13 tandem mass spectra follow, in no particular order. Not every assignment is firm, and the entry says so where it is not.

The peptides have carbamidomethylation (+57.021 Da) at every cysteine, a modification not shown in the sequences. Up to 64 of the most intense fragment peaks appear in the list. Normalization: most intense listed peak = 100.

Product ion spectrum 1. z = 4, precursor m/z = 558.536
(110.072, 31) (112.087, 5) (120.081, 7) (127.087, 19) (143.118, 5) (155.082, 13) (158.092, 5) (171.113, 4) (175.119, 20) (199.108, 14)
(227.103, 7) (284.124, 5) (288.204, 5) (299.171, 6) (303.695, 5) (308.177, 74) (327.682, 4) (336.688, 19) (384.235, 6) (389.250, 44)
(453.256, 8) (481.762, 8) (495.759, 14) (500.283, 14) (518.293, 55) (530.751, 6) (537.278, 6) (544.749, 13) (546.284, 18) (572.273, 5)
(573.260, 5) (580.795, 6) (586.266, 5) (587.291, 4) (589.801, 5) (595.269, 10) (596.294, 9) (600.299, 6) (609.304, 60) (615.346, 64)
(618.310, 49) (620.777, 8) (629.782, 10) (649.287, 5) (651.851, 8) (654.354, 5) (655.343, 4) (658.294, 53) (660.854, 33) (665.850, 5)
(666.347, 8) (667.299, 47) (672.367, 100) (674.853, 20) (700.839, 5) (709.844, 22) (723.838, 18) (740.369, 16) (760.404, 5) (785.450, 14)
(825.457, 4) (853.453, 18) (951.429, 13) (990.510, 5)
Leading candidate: RQVS[Phospho]ASELHTSGILGPETLR
Confidence: uncertain, 50%
Next best: RQVSAS[Phospho]ELHTSGILGPETLR (uncertain, 50%)
Same sequence; the site is what is uncertain.
Source protein: Epiplakin (EPPK1, P58107)
Peak assignments (top candidate):
(110.072, 31)(imm H) (112.087, 5)(imm R-NH3) (120.081, 7)(unknown) (127.087, 19)(internal GP-CO) (143.118, 5)(internal GI-CO) (155.082, 13)(internal GP) (158.092, 5)(y1-NH3) (171.113, 4)(internal GI) (175.119, 20)(y1) (199.108, 14)(internal PE-CO)
(227.103, 7)(internal PE) (284.124, 5)(internal GPE) (288.204, 5)(y2) (299.171, 6)(y5-H2O++) (303.695, 5)(unknown) (308.177, 74)(y5++) (327.682, 4)(y6-H2O++) (336.688, 19)(y6++) (384.235, 6)(b3) (389.250, 44)(y3)
(453.256, 8)(b4-H3PO4) (481.762, 8)(unknown) (495.759, 14)(b9-H3PO4++) (500.283, 14)(y4-H2O) (518.293, 55)(y4) (530.751, 6)(unknown) (537.278, 6)(unknown) (544.749, 13)(b9++) (546.284, 18)(b10-H3PO4++) (572.273, 5)(unknown)
(573.260, 5)(unknown) (580.795, 6)(unknown) (586.266, 5)(b10-H2O++) (587.291, 4)(unknown) (589.801, 5)(b11-H3PO4++) (595.269, 10)(b10++) (596.294, 9)(unknown) (600.299, 6)(unknown) (609.304, 60)(unknown) (615.346, 64)(y5)
(618.310, 49)(b12-H3PO4++) (620.777, 8)(unknown) (629.782, 10)(b11-H2O++) (649.287, 5)(unknown) (651.851, 8)(unknown) (654.354, 5)(y6-H2O) (655.343, 4)(y6-NH3) (658.294, 53)(b12-H2O++) (660.854, 33)(unknown) (665.850, 5)(unknown)
(666.347, 8)(unknown) (667.299, 47)(b12++) (672.367, 100)(y6) (674.853, 20)(b13-H3PO4++) (700.839, 5)(unknown) (709.844, 22)(unknown) (723.838, 18)(b13++) (740.369, 16)(b7-H3PO4) (760.404, 5)(unknown) (785.450, 14)(y7)
(825.457, 4)(unknown) (853.453, 18)(b8-H3PO4) (951.429, 13)(b8) (990.510, 5)(b9-H3PO4)

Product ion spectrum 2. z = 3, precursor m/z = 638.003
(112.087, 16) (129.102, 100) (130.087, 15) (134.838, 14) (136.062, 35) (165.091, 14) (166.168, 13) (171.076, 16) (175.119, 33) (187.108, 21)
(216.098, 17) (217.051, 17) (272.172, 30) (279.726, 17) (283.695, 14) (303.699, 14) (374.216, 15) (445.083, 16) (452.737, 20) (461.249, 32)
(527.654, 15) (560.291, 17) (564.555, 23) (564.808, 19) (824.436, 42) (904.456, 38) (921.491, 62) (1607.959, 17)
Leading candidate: unidentified

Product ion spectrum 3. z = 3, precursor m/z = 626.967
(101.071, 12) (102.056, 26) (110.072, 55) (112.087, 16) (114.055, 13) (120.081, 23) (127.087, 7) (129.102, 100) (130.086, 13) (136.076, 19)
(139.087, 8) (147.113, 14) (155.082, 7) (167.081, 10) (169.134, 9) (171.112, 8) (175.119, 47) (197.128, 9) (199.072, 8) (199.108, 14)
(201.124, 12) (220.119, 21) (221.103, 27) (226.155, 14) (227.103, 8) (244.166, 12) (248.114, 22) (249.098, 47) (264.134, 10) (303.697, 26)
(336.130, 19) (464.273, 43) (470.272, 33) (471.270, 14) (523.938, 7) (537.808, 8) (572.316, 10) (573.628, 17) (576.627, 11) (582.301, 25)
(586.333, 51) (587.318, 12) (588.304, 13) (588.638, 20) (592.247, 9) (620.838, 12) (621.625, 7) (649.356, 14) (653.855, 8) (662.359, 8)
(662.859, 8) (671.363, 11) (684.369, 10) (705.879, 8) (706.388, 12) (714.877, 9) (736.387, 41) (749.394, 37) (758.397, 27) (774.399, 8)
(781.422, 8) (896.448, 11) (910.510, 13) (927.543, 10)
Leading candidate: QHSSTS[Phospho]PFPTSTPLRR
Confidence: probable, 95%
Mods: phosphorylation on S6
Formula: C77H124N25O28P
Cleavages seen: 4 of 15
Source protein: Chromatin assembly factor 1 subunit A (CHAF1A, Q13111)
Residues: 305-320
Peak assignments:
(101.071, 12)(a1) (102.056, 26)(unknown) (110.072, 55)(imm H) (112.087, 16)(imm R-NH3) (114.055, 13)(unknown) (120.081, 23)(imm F) (127.087, 7)(unknown) (129.102, 100)(unknown) (130.086, 13)(unknown) (136.076, 19)(unknown)
(139.087, 8)(unknown) (147.113, 14)(unknown) (155.082, 7)(unknown) (167.081, 10)(unknown) (169.134, 9)(unknown) (171.112, 8)(unknown) (175.119, 47)(y1) (197.128, 9)(unknown) (199.072, 8)(unknown) (199.108, 14)(unknown)
(201.124, 12)(unknown) (220.119, 21)(unknown) (221.103, 27)(unknown) (226.155, 14)(unknown) (227.103, 8)(unknown) (244.166, 12)(unknown) (248.114, 22)(b2-H2O) (249.098, 47)(b2-NH3) (264.134, 10)(unknown) (303.697, 26)(unknown)
(336.130, 19)(b3-NH3) (464.273, 43)(y8++) (470.272, 33)(unknown) (471.270, 14)(unknown) (523.938, 7)(unknown) (537.808, 8)(y9++) (572.316, 10)(unknown) (573.628, 17)(unknown) (576.627, 11)(unknown) (582.301, 25)(unknown)
(586.333, 51)(y10++) (587.318, 12)(unknown) (588.304, 13)(unknown) (588.638, 20)(unknown) (592.247, 9)(unknown) (620.838, 12)(y11-H3PO4++) (621.625, 7)(unknown) (649.356, 14)(unknown) (653.855, 8)(unknown) (662.359, 8)(unknown)
(662.859, 8)(unknown) (671.363, 11)(y12-H3PO4++) (684.369, 10)(unknown) (705.879, 8)(unknown) (706.388, 12)(unknown) (714.877, 9)(unknown) (736.387, 41)(unknown) (749.394, 37)(unknown) (758.397, 27)(y14-H3PO4++) (774.399, 8)(unknown)
(781.422, 8)(unknown) (896.448, 11)(unknown) (910.510, 13)(y8-NH3) (927.543, 10)(y8)

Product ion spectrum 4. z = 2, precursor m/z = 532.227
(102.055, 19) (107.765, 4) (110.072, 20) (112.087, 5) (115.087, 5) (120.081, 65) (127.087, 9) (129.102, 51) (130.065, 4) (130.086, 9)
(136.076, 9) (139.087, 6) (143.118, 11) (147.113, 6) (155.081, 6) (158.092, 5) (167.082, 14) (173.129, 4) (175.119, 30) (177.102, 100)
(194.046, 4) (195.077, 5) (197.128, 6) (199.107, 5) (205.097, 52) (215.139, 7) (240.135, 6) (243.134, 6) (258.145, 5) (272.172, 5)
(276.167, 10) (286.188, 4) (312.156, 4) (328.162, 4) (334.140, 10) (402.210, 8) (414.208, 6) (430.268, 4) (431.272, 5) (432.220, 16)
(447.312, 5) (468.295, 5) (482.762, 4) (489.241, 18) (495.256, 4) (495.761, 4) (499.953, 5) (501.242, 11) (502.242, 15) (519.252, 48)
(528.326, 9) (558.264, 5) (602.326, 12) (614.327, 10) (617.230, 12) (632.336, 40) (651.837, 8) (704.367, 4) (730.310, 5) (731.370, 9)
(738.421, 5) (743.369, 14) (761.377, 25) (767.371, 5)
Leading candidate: GFELSS[Phospho]STR
Confidence: uncertain, 55%
Next best: GFELSSS[Phospho]TR (outside chance, 30%); GFELS[Phospho]SSTR (outside chance, 10%)
Same sequence; the site is what is uncertain.
Source protein: Phosphatidylinositol 4-phosphate 3-kinase C2 domain-containing subunit alpha (PIK3C2A, O00443)
Residues: 54-62
Peak assignments (top candidate):
(102.055, 19)(imm E) (107.765, 4)(unknown) (110.072, 20)(unknown) (112.087, 5)(imm R-NH3) (115.087, 5)(unknown) (120.081, 65)(imm F) (127.087, 9)(unknown) (129.102, 51)(unknown) (130.065, 4)(unknown) (130.086, 9)(unknown)
(136.076, 9)(unknown) (139.087, 6)(unknown) (143.118, 11)(unknown) (147.113, 6)(unknown) (155.081, 6)(unknown) (158.092, 5)(y1-NH3) (167.082, 14)(unknown) (173.129, 4)(unknown) (175.119, 30)(y1) (177.102, 100)(a2)
(194.046, 4)(unknown) (195.077, 5)(unknown) (197.128, 6)(unknown) (199.107, 5)(unknown) (205.097, 52)(b2) (215.139, 7)(internal EL-CO) (240.135, 6)(unknown) (243.134, 6)(internal EL) (258.145, 5)(unknown) (272.172, 5)(unknown)
(276.167, 10)(y2) (286.188, 4)(unknown) (312.156, 4)(unknown) (328.162, 4)(unknown) (334.140, 10)(b3) (402.210, 8)(unknown) (414.208, 6)(unknown) (430.268, 4)(unknown) (431.272, 5)(unknown) (432.220, 16)(y4-H3PO4)
(447.312, 5)(unknown) (468.295, 5)(unknown) (482.762, 4)(unknown) (489.241, 18)(unknown) (495.256, 4)(unknown) (495.761, 4)(unknown) (499.953, 5)(unknown) (501.242, 11)(unknown) (502.242, 15)(unknown) (519.252, 48)(y5-H3PO4)
(528.326, 9)(unknown) (558.264, 5)(unknown) (602.326, 12)(unknown) (614.327, 10)(unknown) (617.230, 12)(y5) (632.336, 40)(y6-H3PO4) (651.837, 8)(unknown) (704.367, 4)(unknown) (730.310, 5)(y6) (731.370, 9)(unknown)
(738.421, 5)(unknown) (743.369, 14)(unknown) (761.377, 25)(y7-H3PO4) (767.371, 5)(unknown)

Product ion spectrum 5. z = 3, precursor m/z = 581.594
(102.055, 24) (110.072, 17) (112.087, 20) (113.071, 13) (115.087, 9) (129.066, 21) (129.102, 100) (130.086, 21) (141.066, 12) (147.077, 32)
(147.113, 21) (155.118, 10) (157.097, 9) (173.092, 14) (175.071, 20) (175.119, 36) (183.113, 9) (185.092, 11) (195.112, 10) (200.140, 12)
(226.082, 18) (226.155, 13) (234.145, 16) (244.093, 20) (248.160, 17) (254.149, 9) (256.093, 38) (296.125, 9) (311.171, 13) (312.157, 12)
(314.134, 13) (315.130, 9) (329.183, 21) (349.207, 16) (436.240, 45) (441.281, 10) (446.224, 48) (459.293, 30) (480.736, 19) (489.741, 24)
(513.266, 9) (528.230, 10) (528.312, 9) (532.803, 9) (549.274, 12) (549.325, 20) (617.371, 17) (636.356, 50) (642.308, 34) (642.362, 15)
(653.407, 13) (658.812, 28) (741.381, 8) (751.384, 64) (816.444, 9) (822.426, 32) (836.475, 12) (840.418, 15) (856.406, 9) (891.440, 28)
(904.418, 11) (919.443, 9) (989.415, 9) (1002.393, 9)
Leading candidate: KAEPSEVDM[Oxidation]NS[Phospho]PKSK
Confidence: secure, 99%
Mods: oxidation on M9 and phosphorylation on S11
Formula: C68H116N19O30PS
Cleavages seen: 9 of 14
Source protein: Nucleolar RNA helicase 2 (DDX21, Q9NR30)
Residues: 61-75
Peak assignments:
(102.055, 24)(imm E) (110.072, 17)(unknown) (112.087, 20)(unknown) (113.071, 13)(unknown) (115.087, 9)(unknown) (129.066, 21)(unknown) (129.102, 100)(y1-H2O) (130.086, 21)(y1-NH3) (141.066, 12)(unknown) (147.077, 32)(unknown)
(147.113, 21)(y1) (155.118, 10)(unknown) (157.097, 9)(unknown) (173.092, 14)(unknown) (175.071, 20)(unknown) (175.119, 36)(unknown) (183.113, 9)(b2-NH3) (185.092, 11)(unknown) (195.112, 10)(unknown) (200.140, 12)(b2)
(226.082, 18)(unknown) (226.155, 13)(unknown) (234.145, 16)(y2) (244.093, 20)(unknown) (248.160, 17)(unknown) (254.149, 9)(unknown) (256.093, 38)(unknown) (296.125, 9)(internal EPS-H2O) (311.171, 13)(b3-H2O) (312.157, 12)(b3-NH3)
(314.134, 13)(internal EPS) (315.130, 9)(unknown) (329.183, 21)(b3) (349.207, 16)(unknown) (436.240, 45)(unknown) (441.281, 10)(y4-H2O) (446.224, 48)(unknown) (459.293, 30)(y4) (480.736, 19)(unknown) (489.741, 24)(unknown)
(513.266, 9)(b5) (528.230, 10)(internal PSEVD) (528.312, 9)(y5-H3PO4) (532.803, 9)(unknown) (549.274, 12)(unknown) (549.325, 20)(unknown) (617.371, 17)(unknown) (636.356, 50)(unknown) (642.308, 34)(b6) (642.362, 15)(y6-H3PO4)
(653.407, 13)(unknown) (658.812, 28)(y12-H3PO4++) (741.381, 8)(b7) (751.384, 64)(unknown) (816.444, 9)(unknown) (822.426, 32)(unknown) (836.475, 12)(unknown) (840.418, 15)(unknown) (856.406, 9)(b8) (891.440, 28)(unknown)
(904.418, 11)(y8-H3PO4) (919.443, 9)(unknown) (989.415, 9)(unknown) (1002.393, 9)(y8)

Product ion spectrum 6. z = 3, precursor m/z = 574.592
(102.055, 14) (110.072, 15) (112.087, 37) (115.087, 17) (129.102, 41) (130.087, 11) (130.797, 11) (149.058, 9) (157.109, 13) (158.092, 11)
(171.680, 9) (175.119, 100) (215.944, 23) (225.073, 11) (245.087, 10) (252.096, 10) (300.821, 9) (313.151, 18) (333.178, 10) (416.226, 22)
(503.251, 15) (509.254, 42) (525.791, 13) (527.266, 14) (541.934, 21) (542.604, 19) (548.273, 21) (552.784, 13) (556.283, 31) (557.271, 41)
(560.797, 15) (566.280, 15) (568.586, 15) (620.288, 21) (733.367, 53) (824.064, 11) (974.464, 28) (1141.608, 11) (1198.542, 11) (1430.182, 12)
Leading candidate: none found

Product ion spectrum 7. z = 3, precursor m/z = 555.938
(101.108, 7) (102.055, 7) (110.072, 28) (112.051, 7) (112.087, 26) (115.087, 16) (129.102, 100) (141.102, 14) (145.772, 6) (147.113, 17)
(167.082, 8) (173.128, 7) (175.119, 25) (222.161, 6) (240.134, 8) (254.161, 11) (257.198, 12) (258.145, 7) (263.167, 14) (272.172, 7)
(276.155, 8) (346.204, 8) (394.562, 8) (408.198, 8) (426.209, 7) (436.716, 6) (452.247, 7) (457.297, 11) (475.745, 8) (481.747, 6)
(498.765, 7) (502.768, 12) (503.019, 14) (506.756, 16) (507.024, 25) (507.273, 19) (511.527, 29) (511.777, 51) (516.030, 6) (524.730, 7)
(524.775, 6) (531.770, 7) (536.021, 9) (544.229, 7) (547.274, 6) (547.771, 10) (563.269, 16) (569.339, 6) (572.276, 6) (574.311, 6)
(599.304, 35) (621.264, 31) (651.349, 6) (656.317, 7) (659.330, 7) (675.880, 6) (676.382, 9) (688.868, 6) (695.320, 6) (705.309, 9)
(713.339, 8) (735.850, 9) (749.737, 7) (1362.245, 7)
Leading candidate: no reliable match

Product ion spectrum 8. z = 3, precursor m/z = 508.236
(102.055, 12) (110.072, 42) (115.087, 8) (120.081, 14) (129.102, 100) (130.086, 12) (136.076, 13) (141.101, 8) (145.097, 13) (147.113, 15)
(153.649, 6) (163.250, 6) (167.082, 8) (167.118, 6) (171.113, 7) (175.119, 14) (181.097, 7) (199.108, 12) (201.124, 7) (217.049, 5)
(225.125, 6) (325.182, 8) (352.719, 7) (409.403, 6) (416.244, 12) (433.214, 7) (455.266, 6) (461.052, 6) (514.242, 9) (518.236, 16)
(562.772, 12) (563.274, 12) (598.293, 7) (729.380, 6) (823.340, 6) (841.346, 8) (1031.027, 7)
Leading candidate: no peptide assigned

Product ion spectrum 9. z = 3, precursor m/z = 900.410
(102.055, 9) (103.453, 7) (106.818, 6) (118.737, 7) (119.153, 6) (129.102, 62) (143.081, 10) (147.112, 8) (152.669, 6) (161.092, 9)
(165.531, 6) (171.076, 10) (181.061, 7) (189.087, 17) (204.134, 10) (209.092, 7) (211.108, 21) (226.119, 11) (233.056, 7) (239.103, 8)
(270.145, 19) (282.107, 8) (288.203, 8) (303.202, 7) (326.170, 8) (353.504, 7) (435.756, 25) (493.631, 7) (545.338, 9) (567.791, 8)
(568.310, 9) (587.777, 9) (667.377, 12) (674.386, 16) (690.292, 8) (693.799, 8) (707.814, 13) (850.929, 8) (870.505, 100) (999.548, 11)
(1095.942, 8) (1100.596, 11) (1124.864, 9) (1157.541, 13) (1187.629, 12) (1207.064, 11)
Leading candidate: unidentified

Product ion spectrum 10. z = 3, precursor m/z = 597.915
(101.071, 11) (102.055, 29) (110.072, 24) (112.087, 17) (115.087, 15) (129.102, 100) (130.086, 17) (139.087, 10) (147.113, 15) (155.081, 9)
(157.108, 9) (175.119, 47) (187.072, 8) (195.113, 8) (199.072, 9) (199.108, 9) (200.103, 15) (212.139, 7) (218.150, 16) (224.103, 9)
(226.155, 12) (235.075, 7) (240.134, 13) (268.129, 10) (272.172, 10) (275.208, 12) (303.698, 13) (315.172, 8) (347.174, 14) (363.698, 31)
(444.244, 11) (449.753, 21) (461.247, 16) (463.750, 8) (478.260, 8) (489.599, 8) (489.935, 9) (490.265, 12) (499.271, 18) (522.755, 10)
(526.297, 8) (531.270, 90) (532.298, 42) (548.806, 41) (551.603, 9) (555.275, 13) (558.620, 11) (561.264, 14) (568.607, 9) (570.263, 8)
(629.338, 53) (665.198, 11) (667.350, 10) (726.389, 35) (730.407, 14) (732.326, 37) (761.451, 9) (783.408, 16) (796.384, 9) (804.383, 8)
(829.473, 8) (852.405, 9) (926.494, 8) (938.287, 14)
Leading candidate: unidentified

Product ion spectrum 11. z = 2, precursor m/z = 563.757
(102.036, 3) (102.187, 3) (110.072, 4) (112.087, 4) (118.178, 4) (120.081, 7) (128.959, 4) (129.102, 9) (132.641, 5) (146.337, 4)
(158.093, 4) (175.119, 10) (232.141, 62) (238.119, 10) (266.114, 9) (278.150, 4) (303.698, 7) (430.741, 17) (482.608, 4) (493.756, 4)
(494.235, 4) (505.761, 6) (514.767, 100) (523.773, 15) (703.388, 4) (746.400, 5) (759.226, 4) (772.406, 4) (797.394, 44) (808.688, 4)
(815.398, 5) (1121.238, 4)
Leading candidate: unknown

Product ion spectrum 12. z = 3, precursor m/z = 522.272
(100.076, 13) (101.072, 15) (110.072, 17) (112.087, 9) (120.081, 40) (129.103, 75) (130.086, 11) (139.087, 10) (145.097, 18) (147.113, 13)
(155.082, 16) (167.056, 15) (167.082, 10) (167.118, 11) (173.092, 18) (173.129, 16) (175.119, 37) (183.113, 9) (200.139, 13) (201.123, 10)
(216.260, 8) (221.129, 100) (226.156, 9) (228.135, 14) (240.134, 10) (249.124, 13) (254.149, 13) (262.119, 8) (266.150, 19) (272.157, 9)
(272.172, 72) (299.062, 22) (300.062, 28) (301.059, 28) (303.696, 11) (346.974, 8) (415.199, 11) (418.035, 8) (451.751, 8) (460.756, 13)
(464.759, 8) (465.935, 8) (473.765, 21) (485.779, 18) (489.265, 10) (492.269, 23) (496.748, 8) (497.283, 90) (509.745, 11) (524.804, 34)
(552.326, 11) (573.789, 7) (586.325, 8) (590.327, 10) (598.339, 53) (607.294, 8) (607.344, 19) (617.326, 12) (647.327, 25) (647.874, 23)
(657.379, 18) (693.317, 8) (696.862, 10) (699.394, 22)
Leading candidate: ATVFKSPRT[Phospho]PPQR
Confidence: probable, 95%
Mods: phosphorylation on T9
Formula: C66H110N21O21P
Cleavages seen: 6 of 12
Source protein: UBX domain-containing protein 2B (UBXN2B, Q14CS0)
Residues: 51-63
Peak assignments:
(100.076, 13)(unknown) (101.072, 15)(imm Q) (110.072, 17)(unknown) (112.087, 9)(imm R-NH3) (120.081, 40)(imm F) (129.103, 75)(unknown) (130.086, 11)(unknown) (139.087, 10)(unknown) (145.097, 18)(a2) (147.113, 13)(unknown)
(155.082, 16)(b2-H2O) (167.056, 15)(unknown) (167.082, 10)(unknown) (167.118, 11)(unknown) (173.092, 18)(b2) (173.129, 16)(unknown) (175.119, 37)(y1) (183.113, 9)(unknown) (200.139, 13)(unknown) (201.123, 10)(unknown)
(216.260, 8)(unknown) (221.129, 100)(unknown) (226.156, 9)(unknown) (228.135, 14)(unknown) (240.134, 10)(unknown) (249.124, 13)(unknown) (254.149, 13)(b3-H2O) (262.119, 8)(unknown) (266.150, 19)(unknown) (272.157, 9)(b3)
(272.172, 72)(unknown) (299.062, 22)(unknown) (300.062, 28)(unknown) (301.059, 28)(unknown) (303.696, 11)(unknown) (346.974, 8)(unknown) (415.199, 11)(unknown) (418.035, 8)(unknown) (451.751, 8)(unknown) (460.756, 13)(y8-H3PO4++)
(464.759, 8)(unknown) (465.935, 8)(unknown) (473.765, 21)(unknown) (485.779, 18)(b9-H3PO4++) (489.265, 10)(unknown) (492.269, 23)(unknown) (496.748, 8)(unknown) (497.283, 90)(y4) (509.745, 11)(y8++) (524.804, 34)(y9-H3PO4++)
(552.326, 11)(unknown) (573.789, 7)(y9++) (586.325, 8)(unknown) (590.327, 10)(unknown) (598.339, 53)(y10-H3PO4++) (607.294, 8)(unknown) (607.344, 19)(unknown) (617.326, 12)(b6-NH3) (647.327, 25)(y10++) (647.874, 23)(y11-H3PO4++)
(657.379, 18)(unknown) (693.317, 8)(unknown) (696.862, 10)(y11++) (699.394, 22)(unknown)

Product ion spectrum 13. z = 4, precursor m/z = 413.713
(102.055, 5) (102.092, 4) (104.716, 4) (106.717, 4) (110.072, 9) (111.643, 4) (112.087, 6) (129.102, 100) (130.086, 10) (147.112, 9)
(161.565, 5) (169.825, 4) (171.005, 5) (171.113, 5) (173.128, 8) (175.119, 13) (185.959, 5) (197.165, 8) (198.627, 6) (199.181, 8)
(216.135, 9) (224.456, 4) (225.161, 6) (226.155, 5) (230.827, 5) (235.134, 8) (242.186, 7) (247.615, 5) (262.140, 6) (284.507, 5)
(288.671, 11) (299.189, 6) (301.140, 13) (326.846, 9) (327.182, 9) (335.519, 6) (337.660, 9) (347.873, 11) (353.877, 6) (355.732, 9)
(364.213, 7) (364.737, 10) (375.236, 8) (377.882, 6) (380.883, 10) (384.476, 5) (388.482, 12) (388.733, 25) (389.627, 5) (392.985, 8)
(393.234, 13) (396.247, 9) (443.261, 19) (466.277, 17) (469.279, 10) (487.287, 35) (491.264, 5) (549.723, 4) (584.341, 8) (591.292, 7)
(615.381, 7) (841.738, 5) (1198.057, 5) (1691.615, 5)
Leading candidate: none found

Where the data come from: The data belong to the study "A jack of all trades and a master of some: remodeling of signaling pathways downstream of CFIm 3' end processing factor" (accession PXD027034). Taxon: Homo sapiens. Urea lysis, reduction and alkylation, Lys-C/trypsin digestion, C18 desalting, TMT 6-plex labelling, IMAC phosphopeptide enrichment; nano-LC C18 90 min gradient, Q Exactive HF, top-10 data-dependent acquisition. Data were collected on Q Exactive HF.